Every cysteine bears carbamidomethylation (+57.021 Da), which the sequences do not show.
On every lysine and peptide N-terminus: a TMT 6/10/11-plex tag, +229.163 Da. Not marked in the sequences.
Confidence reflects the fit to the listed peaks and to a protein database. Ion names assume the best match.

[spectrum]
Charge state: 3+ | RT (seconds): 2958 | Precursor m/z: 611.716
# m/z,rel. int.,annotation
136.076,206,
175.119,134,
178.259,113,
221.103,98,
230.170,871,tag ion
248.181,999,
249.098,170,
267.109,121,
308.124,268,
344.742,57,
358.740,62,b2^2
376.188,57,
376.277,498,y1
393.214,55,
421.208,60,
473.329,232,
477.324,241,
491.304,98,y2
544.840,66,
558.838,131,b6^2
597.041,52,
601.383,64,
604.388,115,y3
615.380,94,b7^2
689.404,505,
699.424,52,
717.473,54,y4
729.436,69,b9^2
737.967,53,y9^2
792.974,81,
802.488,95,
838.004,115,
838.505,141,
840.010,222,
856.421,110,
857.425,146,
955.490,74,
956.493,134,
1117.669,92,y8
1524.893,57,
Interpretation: EKPTTTLLDK (firm, 99%)
Calculated mass: 1832.1228 Da
Explained intensity: 31%
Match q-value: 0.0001

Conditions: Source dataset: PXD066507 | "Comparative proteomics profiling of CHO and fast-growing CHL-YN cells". The sample comes from Cricetulus griseus. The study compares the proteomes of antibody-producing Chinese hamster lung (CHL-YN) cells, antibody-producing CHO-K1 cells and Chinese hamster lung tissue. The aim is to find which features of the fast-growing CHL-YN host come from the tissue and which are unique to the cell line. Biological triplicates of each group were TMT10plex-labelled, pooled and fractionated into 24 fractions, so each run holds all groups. Experimental condition: tmt channels: CHO-K1-IgG cells, CHL-YN-IgG cells, lung tissue (triplicates); fraction: 24. Proteins were subjected to digestion with trypsin. Spectra from Orbitrap Fusion Lumos, fragmentation method HCD.